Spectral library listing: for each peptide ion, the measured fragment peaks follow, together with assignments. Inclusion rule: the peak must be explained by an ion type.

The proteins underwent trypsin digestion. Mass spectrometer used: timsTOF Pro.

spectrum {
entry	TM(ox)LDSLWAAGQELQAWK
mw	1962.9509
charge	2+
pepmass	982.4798
249.091; 288 "b2+" | 404.224; 241 "y3+" | 477.196; 602 "b4+" | 546.218; 188 "b5-H2O+" | 564.228; 251 "b5+" | 677.307; 919 "b6+" |
774.410; 338 "y6+" | 799.395; 199 "b7-CH4SO+" | 863.380; 999 "b7+" | 934.418; 743 "b8+" | 959.483; 828 "y8+" | 973.463; 234 "precursor-H2O++" |
1005.466; 532 "b9+" | 1012.493; 227 "y9-H2O+" | 1030.527; 507 "y9+" | 1101.562; 586 "y10+"
}
Assignment confidence: very high